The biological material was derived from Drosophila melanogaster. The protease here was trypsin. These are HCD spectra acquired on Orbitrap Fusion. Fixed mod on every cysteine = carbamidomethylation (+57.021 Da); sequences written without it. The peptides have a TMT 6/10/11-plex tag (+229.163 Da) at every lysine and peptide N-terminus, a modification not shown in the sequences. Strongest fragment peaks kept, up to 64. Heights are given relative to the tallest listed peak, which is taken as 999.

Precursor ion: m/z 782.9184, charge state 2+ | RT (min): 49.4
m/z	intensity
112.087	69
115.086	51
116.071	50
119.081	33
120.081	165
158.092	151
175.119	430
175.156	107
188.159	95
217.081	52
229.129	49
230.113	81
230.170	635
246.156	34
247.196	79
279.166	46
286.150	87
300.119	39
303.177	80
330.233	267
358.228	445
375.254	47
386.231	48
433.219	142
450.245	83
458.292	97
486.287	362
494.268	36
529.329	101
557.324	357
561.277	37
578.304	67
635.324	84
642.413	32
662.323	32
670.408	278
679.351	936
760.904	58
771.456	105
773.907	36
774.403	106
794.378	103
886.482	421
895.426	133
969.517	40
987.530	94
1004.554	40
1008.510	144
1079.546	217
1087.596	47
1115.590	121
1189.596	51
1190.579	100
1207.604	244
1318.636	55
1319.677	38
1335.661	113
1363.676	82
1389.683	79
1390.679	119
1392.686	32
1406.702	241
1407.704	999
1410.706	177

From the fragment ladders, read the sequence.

The precursor has m/z 782.9184 and charge 2+, which gives a neutral mass of 1563.822 Da.

y ladder, starting at 19.018 for water plus a proton, read from the C-terminus:
y1 175.119: +156.101 = R
y2 246.156: +71.037 = A
y3 303.177: +57.021 = G
y4 450.245: +147.068 = F
y5 578.304: +128.059 = Q
y6 679.351: +101.047 = T
y7 794.378: +115.027 = D
y8 895.426: +101.048 = T
y9 1008.510: +113.084 = L/I
y10 1079.546: +71.036 = A
y11 1207.604: +128.058 = Q
MH+ - last y ion: 357.23 = Q with the terminal +229.16

b ions read from the N-terminal end; the starting point is a proton (1.007):
b1 358.228: +357.221 = Q with the terminal +229.16
b2 486.287: +128.059 = Q
b3 557.324: +71.037 = A
b4 670.408: +113.084 = L/I
b5 771.456: +101.048 = T
b6 886.482: +115.026 = D
b7 987.530: +101.048 = T
b8 1115.590: +128.060 = Q
b10 1319.677: +204.087 = a mass that would fit F + G
MH+ - H2O - last b ion: 227.14 = a mass that would fit A + R, or L/I + N, or Q + V

Peptide: QQALTDTQFGAR | calculated mass: 1563.821 Da. The ladders do not distinguish L from I.

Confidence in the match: 0.99
Assignments: 175.119 is y_1; 246.156 is y_2; 303.177 is y_3; 450.245 is y_4; 578.304 is y_5; 679.351 is y_6; 794.378 is y_7; 895.426 is y_8; 1008.510 is y_9; 1079.546 is y_10; 1207.604 is y_11; 358.228 is b_1; 486.287 is b_2; 557.324 is b_3; 670.408 is b_4; 771.456 is b_5; 886.482 is b_6; 987.530 is b_7; 1115.590 is b_8; 1319.677 is b_10; 158.092 is y_1-NH3; 229.129 is y_2-NH3; 286.150 is y_3-NH3; 433.219 is y_4-NH3; 561.277 is y_5-NH3; 662.323 is y_6-NH3; 1189.596 is y_11-H2O; 1190.579 is y_11-NH3; 969.517 is b_7-H2O; 330.233 is a_1; 458.292 is a_2; 529.329 is a_3; 642.413 is a_4; 1087.596 is a_8; 773.907 is p-H2O++; 774.403 is p-NH3++; 217.081 is int TD; 230.113 is int TQ; 112.087 is R-NH3 immonium; 120.081 is F immonium; 230.170 is tag ion